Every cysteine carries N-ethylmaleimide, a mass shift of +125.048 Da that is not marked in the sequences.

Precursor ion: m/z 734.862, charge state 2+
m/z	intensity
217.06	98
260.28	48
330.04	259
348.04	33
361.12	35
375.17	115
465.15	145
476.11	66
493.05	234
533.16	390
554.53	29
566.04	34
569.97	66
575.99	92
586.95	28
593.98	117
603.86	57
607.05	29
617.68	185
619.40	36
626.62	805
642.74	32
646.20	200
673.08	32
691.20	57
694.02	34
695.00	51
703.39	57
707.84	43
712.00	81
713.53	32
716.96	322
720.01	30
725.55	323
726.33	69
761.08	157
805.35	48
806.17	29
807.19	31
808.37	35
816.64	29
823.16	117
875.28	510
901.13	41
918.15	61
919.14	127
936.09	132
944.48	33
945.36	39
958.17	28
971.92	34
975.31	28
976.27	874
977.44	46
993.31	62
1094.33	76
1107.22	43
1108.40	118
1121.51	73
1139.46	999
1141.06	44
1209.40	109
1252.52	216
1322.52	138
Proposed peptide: SEIYTNDLGTDIK, probability 99%
Modifications: none
Chemical formula: C63H101N15O25
Calculated mass: 1467.7093 Da
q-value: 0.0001
Assigned peaks:
m/z 217.06: b2+
m/z 330.04: b3+
m/z 375.17: y3+
m/z 465.15: a4+
m/z 476.11: y4+
m/z 493.05: b4+
m/z 533.16: y5+
m/z 575.99: b5-H2O+
m/z 593.98: b5+
m/z 617.68: y11-H2O++
m/z 626.62: y11++
m/z 646.20: y6+
m/z 725.55: precursor-H2O++
m/z 761.08: y7+
m/z 823.16: b7+
m/z 875.28: y8+
m/z 975.31: b9-H2O+
m/z 976.27: y9+
m/z 977.44: y9+ isotope
m/z 993.31: b9+
m/z 1094.33: b10+
m/z 1121.51: y10-H2O+
m/z 1139.46: y10+
m/z 1209.40: b11+
m/z 1252.52: y11+
m/z 1322.52: b12+

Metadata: Protease: trypsin. Which instrument and fragmentation? Orbitrap Fusion Lumos and CID. Fragments were measured at unit resolution, so match them within 0.5 m/z.